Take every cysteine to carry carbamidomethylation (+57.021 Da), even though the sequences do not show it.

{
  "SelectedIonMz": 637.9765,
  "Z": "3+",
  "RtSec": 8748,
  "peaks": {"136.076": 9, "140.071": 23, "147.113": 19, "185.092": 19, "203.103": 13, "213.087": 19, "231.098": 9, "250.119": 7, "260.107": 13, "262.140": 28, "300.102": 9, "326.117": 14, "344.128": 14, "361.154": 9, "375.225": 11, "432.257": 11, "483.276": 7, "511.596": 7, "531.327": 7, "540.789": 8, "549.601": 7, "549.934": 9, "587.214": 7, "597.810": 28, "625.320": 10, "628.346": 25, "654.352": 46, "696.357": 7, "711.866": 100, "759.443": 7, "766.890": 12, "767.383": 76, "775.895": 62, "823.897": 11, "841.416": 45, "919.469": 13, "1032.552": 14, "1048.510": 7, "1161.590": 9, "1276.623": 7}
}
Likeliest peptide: ETMQDLNDRLASYLDK
P(correct): 99%
Modified residues: none
Precursor mass error: +1.7 ppm
Bonds covered: 12 of 15
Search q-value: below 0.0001
Protein match: Keratin, type I cytoskeletal 18 (Krt18, P05784)
Location: 74-89
Stretches of unproven order: E1-T2, R9-L10, S12-Y13
Annotation:
136.076  Y immonium
147.113  y1
203.103  a2
213.087  b2-H2O
231.098  b2
260.107  internal MQ
262.140  y2
344.128  b3-H2O
361.154  internal TMQ
375.225  y3
483.276  y8 2+
540.789  y9 2+
587.214  b5-H2O
597.810  y10 2+
625.320  y5
654.352  y11 2+
696.357  y6
711.866  y12 2+
766.890  y13-H2O 2+
767.383  y13-NH3 2+
775.895  y13 2+
841.416  y14 2+

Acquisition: organism=Mus musculus. Sample conditions: material: primary hepatocytes; genotype: liver-specific Cluh knockout. Digestion protease: trypsin. Which instrument and fragmentation? Q Exactive and HCD.